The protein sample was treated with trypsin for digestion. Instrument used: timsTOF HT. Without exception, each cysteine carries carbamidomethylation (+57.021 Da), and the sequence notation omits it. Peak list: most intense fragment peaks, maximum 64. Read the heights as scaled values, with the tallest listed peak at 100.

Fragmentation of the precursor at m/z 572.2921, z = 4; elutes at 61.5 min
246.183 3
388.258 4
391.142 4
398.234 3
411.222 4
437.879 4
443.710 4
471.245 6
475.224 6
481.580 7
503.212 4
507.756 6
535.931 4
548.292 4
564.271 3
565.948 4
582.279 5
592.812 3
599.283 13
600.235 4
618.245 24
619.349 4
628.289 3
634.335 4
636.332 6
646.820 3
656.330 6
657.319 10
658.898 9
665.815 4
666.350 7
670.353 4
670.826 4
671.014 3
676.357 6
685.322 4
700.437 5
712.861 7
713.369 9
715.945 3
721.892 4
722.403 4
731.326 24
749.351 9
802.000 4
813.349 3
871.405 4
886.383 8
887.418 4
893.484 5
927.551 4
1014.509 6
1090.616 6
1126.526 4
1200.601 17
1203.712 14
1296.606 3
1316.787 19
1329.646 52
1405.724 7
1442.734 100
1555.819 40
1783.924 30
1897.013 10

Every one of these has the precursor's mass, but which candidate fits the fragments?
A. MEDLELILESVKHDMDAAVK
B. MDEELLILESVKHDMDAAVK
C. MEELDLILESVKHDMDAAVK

C - MEELDLILESVKHDMDAAVK.

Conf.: firm
Peak labels:
m/z 246.183: y2
m/z 388.258: y4
m/z 443.710: y8^2
m/z 471.245: internal-ELDL
m/z 475.224: a4
m/z 481.580: y13^3
m/z 503.212: b4
m/z 507.756: y9^2
m/z 548.292: y10-18^2
m/z 600.235: b5-18
m/z 618.245: b5
m/z 634.335: y6
m/z 656.330: y12-18^2
m/z 657.319: b17^3
m/z 712.861: y13-18^2
m/z 713.369: y13-17^2
m/z 731.326: b6
m/z 749.351: y7
m/z 1014.509: y9
m/z 1200.601: y11
m/z 1329.646: y12
m/z 1442.734: y13
m/z 1555.819: y14
m/z 1783.924: y16
m/z 1897.013: y17